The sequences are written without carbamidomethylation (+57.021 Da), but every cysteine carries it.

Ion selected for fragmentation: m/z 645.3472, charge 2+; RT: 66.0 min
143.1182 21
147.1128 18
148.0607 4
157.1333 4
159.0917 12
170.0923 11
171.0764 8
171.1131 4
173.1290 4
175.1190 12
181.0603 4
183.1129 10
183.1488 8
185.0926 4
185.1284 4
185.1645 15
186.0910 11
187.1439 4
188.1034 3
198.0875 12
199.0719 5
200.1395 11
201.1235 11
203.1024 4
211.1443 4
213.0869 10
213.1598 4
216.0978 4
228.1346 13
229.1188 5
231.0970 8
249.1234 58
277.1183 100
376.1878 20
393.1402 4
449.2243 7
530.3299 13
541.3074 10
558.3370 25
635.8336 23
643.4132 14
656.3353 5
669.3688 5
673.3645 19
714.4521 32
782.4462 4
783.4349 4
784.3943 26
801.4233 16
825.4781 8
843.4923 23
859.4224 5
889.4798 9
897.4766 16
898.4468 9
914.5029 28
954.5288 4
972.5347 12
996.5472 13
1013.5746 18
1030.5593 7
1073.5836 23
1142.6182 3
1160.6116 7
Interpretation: FEVLQDGRLVN, probability 0.99
Molecular formula: C57H92N16O18; Precursor mass error: +1.8 ppm; Bonds covered: 6 of 10; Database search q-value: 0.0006; Protein: Vanin 2 (VNN1, A0A5F5Q314); Precursor neutral mass: 1288.680 Da; Specificity: one end was not made by the enzyme; Stretches of unproven order: G7-N11
Identified fragments: 277.1183 b2 | 249.1234 a2 | 914.5029 y8 | 784.3943 y7-NH3 | 558.3370 y5 | 376.1878 b3 | 673.3645 y6 | 1013.5746 y9 | 897.4766 y8-NH3 | 801.4233 y7 | 185.1645 int(VL-CO) | 996.5472 y9-NH3 | 201.1235 int(EV-CO) | 541.3074 y5-NH3 | 229.1188 int(EV) | 656.3353 y6-NH3 | 213.1598 int(VL) | 1142.6182 y10

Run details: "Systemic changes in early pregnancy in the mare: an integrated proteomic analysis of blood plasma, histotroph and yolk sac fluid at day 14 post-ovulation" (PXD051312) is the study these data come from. Derived from Equus caballus. The study examines systemic proteome changes in early equine pregnancy by comparing blood plasma from pregnant and non-pregnant Thoroughbred mares at day 14 after ovulation. Plasma results were aligned with proteomes of uterine fluid (histotroph) and conceptus yolk sac fluid from 14-day pregnant mares. Proteins were subjected to digestion with trypsin. Peptide fragmentation: HCD.